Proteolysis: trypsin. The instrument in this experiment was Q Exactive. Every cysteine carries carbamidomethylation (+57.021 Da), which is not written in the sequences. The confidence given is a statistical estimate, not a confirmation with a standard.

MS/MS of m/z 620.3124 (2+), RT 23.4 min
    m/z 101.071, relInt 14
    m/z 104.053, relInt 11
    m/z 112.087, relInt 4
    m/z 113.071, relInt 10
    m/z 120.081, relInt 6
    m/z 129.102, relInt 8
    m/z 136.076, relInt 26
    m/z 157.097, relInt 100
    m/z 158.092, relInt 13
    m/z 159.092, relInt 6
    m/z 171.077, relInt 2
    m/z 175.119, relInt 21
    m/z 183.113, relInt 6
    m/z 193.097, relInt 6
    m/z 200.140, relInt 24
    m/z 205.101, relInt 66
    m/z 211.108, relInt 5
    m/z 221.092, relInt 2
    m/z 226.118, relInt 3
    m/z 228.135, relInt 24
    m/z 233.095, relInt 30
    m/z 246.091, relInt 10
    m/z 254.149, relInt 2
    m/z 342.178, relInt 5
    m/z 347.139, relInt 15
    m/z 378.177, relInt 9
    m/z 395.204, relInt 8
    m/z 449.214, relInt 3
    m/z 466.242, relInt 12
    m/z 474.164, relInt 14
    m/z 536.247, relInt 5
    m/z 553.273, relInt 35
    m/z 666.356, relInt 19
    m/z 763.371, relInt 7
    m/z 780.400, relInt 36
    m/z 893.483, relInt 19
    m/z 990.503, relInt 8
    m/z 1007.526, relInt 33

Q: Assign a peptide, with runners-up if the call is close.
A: TMNLNLSAGYR
How sure: 0.99

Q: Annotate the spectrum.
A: {"imm M": 104.053, "imm R-NH3": 112.087, "imm Y": 136.076, "y1-NH3": 158.092, "y1": 175.119, "internal-GY-CO": 193.097, "internal-NL-CO": 200.140, "a2": 205.101, "internal-GY": 221.092, "internal-NL": 228.135, "b2": 233.095, "internal-MN": 246.091, "internal-NLN": 342.178, "b3": 347.139, "y3-NH3": 378.177, "y3": 395.204, "y4-NH3": 449.214, "y4": 466.242, "y5-NH3": 536.247, "y5": 553.273, "y6": 666.356, "y7-NH3": 763.371, "y7": 780.400, "y8": 893.483, "y9-NH3": 990.503, "y9": 1007.526}

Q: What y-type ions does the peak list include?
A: y1, y3, y4, y5, y6, y7, y8 and y9.

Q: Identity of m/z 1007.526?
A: m/z 1007.526 is identified as y9, representing the last 9 residues (NLNLSAGYR), charge 1+.

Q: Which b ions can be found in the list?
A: b2 and b3.